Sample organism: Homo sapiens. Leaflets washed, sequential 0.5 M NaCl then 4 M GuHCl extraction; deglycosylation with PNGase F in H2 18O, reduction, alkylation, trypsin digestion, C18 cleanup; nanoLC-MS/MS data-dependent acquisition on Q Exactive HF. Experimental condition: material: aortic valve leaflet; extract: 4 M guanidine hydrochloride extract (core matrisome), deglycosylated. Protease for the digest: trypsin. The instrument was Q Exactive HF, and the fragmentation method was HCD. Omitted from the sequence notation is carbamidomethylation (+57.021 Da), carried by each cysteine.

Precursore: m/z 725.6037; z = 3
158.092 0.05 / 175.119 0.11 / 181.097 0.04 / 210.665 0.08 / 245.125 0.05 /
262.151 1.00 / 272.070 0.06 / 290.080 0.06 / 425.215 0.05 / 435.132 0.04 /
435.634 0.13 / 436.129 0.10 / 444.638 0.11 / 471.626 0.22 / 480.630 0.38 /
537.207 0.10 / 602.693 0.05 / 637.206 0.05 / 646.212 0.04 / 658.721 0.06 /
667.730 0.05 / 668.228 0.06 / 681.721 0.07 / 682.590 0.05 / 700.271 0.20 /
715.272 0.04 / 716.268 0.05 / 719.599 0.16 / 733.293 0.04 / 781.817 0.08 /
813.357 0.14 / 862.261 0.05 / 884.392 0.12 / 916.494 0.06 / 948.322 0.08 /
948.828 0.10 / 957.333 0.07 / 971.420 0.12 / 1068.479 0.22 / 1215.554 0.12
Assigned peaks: 158.092: y1-NH3, 175.119: y1, 245.125: y2-NH3, 262.151: y2, 272.070: b2-H2O, 290.080: b2, 435.132: b3-H2O, 537.207: y4, 682.590: y16³⁺, 700.271: y5, 719.599: prec-H2O³⁺, 733.293: y12²⁺, 781.817: y13²⁺, 813.357: y6, 884.392: y7, 971.420: y8, 1068.479: y9, 1215.554: y10
What it could be:
1) ECYCPPDFPSALYCDSR, carrying a calcium ion in place of two protons (+37.947 Da) at an undetermined site 0.90
From protein: Prolargin (PRELP, P51888)